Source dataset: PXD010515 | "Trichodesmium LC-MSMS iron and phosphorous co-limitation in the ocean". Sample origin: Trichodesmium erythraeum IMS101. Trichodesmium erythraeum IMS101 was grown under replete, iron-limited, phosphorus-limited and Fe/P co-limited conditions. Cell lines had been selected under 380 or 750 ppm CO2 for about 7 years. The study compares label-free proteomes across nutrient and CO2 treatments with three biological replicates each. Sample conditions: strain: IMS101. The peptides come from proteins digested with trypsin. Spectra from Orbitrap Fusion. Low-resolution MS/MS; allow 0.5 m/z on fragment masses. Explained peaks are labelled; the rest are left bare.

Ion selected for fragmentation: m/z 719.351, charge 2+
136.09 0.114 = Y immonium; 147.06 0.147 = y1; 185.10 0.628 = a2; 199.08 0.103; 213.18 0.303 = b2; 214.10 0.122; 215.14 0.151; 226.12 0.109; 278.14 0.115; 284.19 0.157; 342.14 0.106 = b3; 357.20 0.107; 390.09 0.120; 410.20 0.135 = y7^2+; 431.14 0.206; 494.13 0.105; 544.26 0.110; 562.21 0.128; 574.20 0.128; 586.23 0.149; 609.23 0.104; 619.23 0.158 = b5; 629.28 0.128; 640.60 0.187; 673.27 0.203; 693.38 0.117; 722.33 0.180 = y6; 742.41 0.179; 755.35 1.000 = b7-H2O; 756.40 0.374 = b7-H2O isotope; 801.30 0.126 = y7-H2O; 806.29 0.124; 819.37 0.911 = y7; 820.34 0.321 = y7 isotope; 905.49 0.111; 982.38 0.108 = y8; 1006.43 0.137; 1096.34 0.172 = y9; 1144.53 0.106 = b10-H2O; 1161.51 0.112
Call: VLENYPGEM(+15.99)LEK
Confidence: confident, 99%
Formula: C63H100N14O22S | Theoretical neutral mass: 1436.6857 Da | Matched intensity: 60% | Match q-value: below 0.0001 | Protein: SSU ribosomal protein S1P (Tery_2502, Q111W5) | Order not fixed by the main ion series: V1-L2, G7-E11